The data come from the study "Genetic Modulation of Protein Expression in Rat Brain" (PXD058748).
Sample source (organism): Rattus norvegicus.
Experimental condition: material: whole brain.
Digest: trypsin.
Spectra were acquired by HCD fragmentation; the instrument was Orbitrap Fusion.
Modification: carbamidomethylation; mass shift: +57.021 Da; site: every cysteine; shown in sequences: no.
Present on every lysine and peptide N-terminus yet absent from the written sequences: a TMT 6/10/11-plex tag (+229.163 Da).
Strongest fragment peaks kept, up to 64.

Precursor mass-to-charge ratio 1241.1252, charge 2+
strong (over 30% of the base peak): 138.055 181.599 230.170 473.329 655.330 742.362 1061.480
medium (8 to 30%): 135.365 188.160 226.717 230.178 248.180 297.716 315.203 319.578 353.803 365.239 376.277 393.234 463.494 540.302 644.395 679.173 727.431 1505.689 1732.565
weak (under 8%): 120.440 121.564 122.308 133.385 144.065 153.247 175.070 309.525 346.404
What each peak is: [(376.277, "y1 +K"), (473.329, "y2 +P"), (644.395, "y4 +GN"), (393.234, "b1 +Y"), (540.302, "b2 +F"), (655.330, "b3 +D"), (742.362, "b4 +S"), (1061.480, "b7 +FGD"), (727.431, "y5-CH4SO"), (365.239, "a1"), (175.070, "int(SS)"), (230.170, "tag ion")]
Sequence: YFDSFGDLSSASAIM(ox)GNPK - 0.90
Formula: C105[13C]8H171N23[15N]2O35S
Cleavages seen: 8 of 18
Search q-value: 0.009
Precursor neutral mass: 2480.236 Da
Residues the ladder does not order: F5-D7, L8-M15, G16-N17